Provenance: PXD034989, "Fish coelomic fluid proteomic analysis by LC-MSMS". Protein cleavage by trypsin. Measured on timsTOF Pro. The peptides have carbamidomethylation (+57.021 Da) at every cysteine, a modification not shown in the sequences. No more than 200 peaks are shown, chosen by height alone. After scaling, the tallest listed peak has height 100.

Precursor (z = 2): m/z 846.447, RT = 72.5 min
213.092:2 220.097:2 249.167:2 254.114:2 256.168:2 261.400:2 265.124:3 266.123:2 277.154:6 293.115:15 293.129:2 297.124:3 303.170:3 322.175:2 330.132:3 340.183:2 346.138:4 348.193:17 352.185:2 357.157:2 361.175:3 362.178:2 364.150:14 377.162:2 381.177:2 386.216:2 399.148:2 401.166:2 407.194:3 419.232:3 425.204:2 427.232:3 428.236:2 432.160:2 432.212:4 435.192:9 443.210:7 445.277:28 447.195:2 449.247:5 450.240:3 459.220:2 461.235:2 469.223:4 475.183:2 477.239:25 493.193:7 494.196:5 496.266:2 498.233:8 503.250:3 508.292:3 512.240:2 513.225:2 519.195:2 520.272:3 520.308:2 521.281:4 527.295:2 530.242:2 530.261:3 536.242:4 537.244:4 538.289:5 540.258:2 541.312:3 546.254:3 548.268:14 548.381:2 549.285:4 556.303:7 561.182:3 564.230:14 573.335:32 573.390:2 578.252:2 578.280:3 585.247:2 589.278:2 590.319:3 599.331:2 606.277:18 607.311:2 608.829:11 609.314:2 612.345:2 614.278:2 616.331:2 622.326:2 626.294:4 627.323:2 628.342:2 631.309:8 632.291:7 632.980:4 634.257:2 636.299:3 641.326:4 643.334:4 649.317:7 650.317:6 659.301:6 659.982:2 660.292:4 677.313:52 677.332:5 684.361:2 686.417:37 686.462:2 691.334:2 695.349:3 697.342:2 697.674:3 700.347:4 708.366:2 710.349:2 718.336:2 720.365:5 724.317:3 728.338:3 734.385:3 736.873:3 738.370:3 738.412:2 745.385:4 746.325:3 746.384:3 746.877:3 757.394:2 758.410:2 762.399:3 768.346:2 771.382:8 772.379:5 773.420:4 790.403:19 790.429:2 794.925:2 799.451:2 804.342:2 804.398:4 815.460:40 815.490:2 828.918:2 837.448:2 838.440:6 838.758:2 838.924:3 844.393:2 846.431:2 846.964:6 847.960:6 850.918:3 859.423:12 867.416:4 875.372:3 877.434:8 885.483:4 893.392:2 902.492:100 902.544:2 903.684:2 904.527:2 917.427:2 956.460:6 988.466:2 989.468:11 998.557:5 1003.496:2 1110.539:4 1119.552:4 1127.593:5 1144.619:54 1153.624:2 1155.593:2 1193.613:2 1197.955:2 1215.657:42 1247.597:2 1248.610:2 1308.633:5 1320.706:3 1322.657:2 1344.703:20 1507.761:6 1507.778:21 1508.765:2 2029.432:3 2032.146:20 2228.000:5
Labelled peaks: {"445.277": "y4", "573.335": "y5 +Q", "686.417": "y6 +L", "815.460": "y7 +E", "902.492": "y8 +S", "508.292": "y9^2 +L", "1144.619": "y10 +E", "1215.657": "y11 +A", "1344.703": "y12 +E", "1507.761": "y13 +Y", "348.193": "b3 +AIY", "477.239": "b4 +E", "548.268": "b5 +A", "677.313": "b6 +E", "790.403": "b7 +L", "877.434": "b8 +S", "1119.552": "b10 +EL", "556.303": "y5-17", "998.557": "y9-17", "1127.593": "y10-17", "599.331": "y11-18^2", "745.385": "y13-18^2", "459.220": "b4-18", "530.261": "b5-18", "659.301": "b6-18", "859.423": "b8-18", "988.466": "b9-18", "520.272": "a5", "649.317": "a6", "762.399": "a7", "837.448": "p-18^2", "277.154": "int(IY)", "293.115": "int(YE)", "346.138": "int(YEA-18)", "364.150": "int(YEA)", "427.232": "int(LQGQ)", "443.210": "int(EAEL)", "493.193": "int(YEAE)", "650.317": "a6 isotope", "1508.765": "y13 isotope"}
Top hit: AIYEAELSELQGQIK
Reliability: high, 99%
Other candidates: none found
Molecular formula: C75H122N18O26; Calculated mass: 1690.8778 Da; Share of listed intensity explained: 55%; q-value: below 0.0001; Observed mass: 1690.879 Da